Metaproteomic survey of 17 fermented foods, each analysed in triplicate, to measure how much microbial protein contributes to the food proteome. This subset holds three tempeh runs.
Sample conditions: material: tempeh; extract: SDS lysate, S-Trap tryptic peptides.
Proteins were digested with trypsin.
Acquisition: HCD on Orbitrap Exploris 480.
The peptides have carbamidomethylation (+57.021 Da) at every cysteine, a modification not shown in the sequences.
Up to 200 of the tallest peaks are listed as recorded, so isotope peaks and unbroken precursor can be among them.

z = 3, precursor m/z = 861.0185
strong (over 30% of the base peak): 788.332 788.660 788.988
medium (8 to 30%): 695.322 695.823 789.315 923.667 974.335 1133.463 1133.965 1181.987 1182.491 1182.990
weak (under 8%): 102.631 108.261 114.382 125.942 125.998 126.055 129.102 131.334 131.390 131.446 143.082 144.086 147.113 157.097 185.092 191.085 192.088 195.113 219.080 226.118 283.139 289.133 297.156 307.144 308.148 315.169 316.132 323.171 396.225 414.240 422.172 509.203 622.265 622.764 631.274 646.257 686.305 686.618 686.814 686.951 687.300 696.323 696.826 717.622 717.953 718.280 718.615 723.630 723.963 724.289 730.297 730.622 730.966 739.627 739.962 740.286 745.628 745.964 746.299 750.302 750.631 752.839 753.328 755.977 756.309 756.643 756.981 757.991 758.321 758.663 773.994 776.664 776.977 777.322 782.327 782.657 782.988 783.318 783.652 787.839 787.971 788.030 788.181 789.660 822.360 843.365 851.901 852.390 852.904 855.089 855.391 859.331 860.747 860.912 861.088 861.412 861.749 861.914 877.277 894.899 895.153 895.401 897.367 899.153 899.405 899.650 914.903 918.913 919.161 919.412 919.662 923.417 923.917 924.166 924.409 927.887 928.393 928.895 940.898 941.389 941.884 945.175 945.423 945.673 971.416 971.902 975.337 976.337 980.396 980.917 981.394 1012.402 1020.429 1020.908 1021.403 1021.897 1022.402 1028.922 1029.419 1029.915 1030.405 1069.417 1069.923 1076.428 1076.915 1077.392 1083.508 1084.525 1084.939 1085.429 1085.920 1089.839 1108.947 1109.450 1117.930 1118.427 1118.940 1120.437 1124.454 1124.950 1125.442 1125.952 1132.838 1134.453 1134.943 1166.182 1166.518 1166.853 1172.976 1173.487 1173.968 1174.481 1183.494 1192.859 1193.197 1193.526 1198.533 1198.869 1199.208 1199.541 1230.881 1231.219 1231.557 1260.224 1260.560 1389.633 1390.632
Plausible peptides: {"SMPPQCSCEDIRLNSCHSDCK": "90%"}
Precursor mass error: +2.0 ppm
Explained intensity: 65%
Cleavages seen: 14 of 20
Neutral mass: 2580.034 Da
Fragment ions:
y1-H2O 129.102
y1 147.113
a2 191.085
a2 13C 192.088
b2 219.080
y2-H2O 289.133
int(LNS-H2O) 297.156
y2 307.144
y2 13C 308.148
int(LNS) 315.169
b3 316.132
int(PPQ) 323.171
y3 422.172
y4 509.203
y5 646.257
y11^2 695.322
y11^2 13C 695.823
y11^2 13C2 696.323
y11^2 13C3 696.826
y12^2 752.839
y18^3 755.977
y18^3 13C 756.309
y18^3 13C2 756.643
y18^3 13C3 756.981
b13^2 787.839
y19^3 788.332
y19^3 13C 788.660
y19^3 13C2 788.988
y14^2 897.367
y15^2 940.898
y16-NH3^2 1012.402
y16^2 1020.908
y16^2 13C 1021.403
y16^2 13C2 1021.897
y16^2 13C3 1022.402
y17-NH3^2 1076.428
b9 1077.392
y17^2 1084.939
y18-H2O^2 1124.454
y18-NH3^2 1124.950
y18-NH3^2 13C 1125.442
y18-NH3^2 13C2 1125.952
y18^2 1133.463
y18^2 13C 1133.965
y19-H2O^2 1172.976
y19-NH3^2 1173.487
y19^2 1181.987
y19^2 13C 1182.491
y19^2 13C2 1182.990
y19^2 13C3 1183.494
y11 1389.633
y11 13C 1390.632